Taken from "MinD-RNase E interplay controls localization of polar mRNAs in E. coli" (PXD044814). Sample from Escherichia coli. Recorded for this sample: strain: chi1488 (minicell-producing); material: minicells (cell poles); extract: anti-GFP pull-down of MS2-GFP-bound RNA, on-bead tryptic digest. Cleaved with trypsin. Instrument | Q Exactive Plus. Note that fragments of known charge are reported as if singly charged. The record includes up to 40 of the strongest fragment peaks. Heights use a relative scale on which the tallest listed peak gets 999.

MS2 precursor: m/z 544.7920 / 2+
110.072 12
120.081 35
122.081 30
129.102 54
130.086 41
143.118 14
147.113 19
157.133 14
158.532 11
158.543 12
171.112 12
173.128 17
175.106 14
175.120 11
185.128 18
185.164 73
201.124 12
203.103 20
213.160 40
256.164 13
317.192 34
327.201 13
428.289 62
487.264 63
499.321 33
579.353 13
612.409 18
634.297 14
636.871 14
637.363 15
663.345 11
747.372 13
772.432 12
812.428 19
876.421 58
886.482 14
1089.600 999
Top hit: LVELM[+15.9949]PQSR
Confidence in the match: good, 90%
Other candidates: none found
Modified residues: oxidation on M5
Chemical formula: C46H81N13O15S
Matched intensity: 15%
Bonds covered: 5 of 8
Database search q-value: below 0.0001
Protein match: High-affinity zinc uptake system protein ZnuA (znuA, P39172)
Taxon: Escherichia coli
Observed mass: 1087.569 Da
Residues whose order the peaks leave open: L1-V2, P6-S8
Fragment ions: y1 (175.120), a2 (185.164), b2 (213.160), y4 (487.264), y5 (634.297), y6 (747.372), y7-64 (812.428), y7 (876.421)